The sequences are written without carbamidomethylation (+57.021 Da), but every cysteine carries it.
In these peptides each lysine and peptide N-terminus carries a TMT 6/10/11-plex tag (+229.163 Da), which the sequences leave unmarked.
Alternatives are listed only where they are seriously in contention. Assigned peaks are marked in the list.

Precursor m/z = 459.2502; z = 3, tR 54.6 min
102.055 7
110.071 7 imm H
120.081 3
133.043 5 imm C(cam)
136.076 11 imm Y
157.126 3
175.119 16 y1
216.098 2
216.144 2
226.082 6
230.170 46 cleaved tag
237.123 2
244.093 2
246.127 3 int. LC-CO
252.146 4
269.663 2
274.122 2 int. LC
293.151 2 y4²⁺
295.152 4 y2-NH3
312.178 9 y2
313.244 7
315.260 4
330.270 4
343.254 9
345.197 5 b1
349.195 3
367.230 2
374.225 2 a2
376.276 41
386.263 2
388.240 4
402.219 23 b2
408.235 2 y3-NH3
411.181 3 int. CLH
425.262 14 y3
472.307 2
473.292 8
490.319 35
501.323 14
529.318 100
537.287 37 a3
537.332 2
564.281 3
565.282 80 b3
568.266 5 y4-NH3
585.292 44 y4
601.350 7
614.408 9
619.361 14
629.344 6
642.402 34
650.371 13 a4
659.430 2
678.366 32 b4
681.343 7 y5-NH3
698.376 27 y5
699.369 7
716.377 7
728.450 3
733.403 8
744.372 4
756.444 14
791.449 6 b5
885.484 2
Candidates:
1. DGYILCLHR	confident
Modified residues: only the fixed ones; Bonds covered: 8 of 8; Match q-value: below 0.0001; Protein: Lipase A, lysosomal acid type (LIPA, A0ABI7WC50); Location: 183-191; Organism: Felis catus; Measured neutral mass: 1374.729 Da; Order not shown by the fragments: none

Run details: This sample is of Felis catus origin. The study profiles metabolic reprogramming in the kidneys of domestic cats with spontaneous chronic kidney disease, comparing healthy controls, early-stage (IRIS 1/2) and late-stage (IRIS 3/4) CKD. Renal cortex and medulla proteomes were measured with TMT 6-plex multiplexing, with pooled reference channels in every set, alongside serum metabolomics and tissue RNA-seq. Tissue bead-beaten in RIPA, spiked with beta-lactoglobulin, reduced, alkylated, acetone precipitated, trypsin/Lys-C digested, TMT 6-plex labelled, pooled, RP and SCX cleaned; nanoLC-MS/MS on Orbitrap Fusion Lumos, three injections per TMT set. Sample details: material: kidney medulla. Digestion was done with trypsin. Source instrument: Orbitrap Fusion Lumos.